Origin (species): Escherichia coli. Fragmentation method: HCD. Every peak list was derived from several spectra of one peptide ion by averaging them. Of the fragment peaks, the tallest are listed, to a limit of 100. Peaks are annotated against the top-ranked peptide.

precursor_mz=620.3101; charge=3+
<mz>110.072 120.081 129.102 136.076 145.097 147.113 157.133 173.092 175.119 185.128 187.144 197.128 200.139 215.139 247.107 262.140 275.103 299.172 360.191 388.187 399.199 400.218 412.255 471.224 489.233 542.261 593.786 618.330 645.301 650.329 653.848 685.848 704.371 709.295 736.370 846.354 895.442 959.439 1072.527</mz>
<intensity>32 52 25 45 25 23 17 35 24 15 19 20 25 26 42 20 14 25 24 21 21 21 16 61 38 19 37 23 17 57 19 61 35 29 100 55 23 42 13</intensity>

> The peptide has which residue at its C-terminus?
The residue is lysine (K).

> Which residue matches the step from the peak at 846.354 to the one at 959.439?
Delta = 113.085; match: leucine or isoleucine (L/I) (residue mass 113.084).

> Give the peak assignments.
147.113 y1; 262.140 y2; 399.199 y3; 709.295 y5; 846.354 y6; 959.439 y7; 1072.527 y8; 593.786 y9^2; 650.329 y10^2; 685.848 y11^2; 736.370 y12^2; 275.103 b2; 388.187 b3; 489.233 b4; 129.102 y1-18; 645.301 y5-64; 895.442 y7-64; 618.330 y10-64^2; 653.848 y11-64^2; 704.371 y12-64^2; 471.224 b4-18; 542.261 b5-18; 247.107 a2; 360.191 a3; 145.097 int TA-28; 157.133 int AL-28; 173.092 int TA; 185.128 int AL; 187.144 int IT-28; 197.128 int IT-18; 215.139 int IT; 299.172 int ALN; 400.218 int TALN; 412.255 int ALNI; 110.072 Imm-H; 136.076 Imm-Y

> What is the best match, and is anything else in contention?
Q[Gln->pyro-Glu]YITALNIIHYM[Oxidation]HDK, probability 0.99

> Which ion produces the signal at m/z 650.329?
At m/z 650.329 the ion is y10^2, which denotes the last 10 residues (LNIIHYMHDK), charge 2+.

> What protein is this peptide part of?
Formate acetyltransferase 1 (pflB, P09373), residues 490 to 504.

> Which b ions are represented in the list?
b2, b3 and b4.